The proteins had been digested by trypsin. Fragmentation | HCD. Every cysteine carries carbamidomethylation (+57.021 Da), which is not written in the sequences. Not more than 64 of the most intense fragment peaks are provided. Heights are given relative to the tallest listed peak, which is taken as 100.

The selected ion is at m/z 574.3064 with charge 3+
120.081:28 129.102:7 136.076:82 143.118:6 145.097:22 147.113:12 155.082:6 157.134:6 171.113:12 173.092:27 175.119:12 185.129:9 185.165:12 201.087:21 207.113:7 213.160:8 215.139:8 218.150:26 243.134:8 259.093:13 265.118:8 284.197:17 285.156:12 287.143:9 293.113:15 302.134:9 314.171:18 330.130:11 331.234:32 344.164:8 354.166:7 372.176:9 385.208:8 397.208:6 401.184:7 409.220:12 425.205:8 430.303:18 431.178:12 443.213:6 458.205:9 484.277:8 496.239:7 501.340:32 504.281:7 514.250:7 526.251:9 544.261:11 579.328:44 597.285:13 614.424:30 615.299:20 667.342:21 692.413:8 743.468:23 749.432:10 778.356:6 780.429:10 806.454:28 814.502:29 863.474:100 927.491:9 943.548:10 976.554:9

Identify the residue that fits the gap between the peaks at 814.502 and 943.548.
The gap comes to 129.046. The residue that fits is glutamate (E), residue mass 129.043.

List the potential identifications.
TAEELAYEAELAVLAK
How sure: high

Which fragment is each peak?
- 129.10: y1-H2O
- 136.08: immonium Y
- 143.12: int. AV-CO
- 145.10: a2
- 147.11: y1
- 155.08: b2-H2O
- 157.13: int. LA-CO
- 171.11: int. AV
- 173.09: b2
- 185.13: int. LA
- 185.17: int. VL-CO
- 201.09: int. AE
- 213.16: int. VL
- 215.14: int. EL-CO
- 218.15: y2
- 243.13: int. EL
- 259.09: int. EE
- 265.12: int. YE-CO
- 284.20: int. LAV
- 293.11: int. YE
- 302.13: b3
- 314.17: int. ELA
- 330.13: int. AEE
- 331.23: y3
- 354.17: int. EEL-H2O
- 372.18: int. EEL
- 385.21: int. AELA
- 430.30: y4
- 431.18: b4
- 443.21: int. AEEL
- 501.34: y5
- 526.25: b5-H2O
- 544.26: b5
- 597.29: b6-H2O
- 614.42: y6
- 615.30: b6
- 743.47: y7
- 778.36: b7
- 814.50: y8
- 943.55: y9